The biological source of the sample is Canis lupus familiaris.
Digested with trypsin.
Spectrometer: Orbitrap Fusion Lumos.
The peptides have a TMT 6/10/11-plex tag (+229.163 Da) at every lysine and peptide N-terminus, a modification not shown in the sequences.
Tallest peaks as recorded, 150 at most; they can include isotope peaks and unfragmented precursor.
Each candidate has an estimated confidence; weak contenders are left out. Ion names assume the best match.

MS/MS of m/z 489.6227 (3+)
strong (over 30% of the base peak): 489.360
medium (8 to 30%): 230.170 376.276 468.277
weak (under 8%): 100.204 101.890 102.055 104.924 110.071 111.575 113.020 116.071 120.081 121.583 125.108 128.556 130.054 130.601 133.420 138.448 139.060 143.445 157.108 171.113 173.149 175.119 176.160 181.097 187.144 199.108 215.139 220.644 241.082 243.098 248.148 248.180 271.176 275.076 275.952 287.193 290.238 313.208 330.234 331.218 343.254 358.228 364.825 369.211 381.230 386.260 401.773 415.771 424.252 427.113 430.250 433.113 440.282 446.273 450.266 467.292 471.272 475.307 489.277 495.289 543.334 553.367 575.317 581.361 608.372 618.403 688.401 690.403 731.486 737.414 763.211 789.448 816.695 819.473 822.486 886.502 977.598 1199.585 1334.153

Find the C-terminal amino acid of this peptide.
R (arginine).

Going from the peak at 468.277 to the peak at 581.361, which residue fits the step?
Measured gap 113.084 versus residue mass 113.084: a match to leucine or isoleucine (L/I).

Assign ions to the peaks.
* 102.055 = imm. E
* 110.071 = imm. H
* 157.108 = y1-18
* 175.119 = y1
* 230.170 = whole tag
* 271.176 = y2-17
* 331.218 = b1
* 381.230 = b5-18^2
* 440.282 = a2
* 446.273 = y4
* 450.266 = b2-18
* 468.277 = b2
* 553.367 = a3
* 575.317 = y5
* 581.361 = b3
* 688.401 = y6
* 789.448 = y7
* 886.502 = y8

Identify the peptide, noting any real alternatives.
THLPTIESAIR [very strong, 99%]

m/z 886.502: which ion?
The peak at m/z 886.502 is y8: the last 8 residues (PTIESAIR), charge 1+.

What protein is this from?
IKBKB interacting protein (IKBIP, A0A8C0QDP1), residues 269 to 279.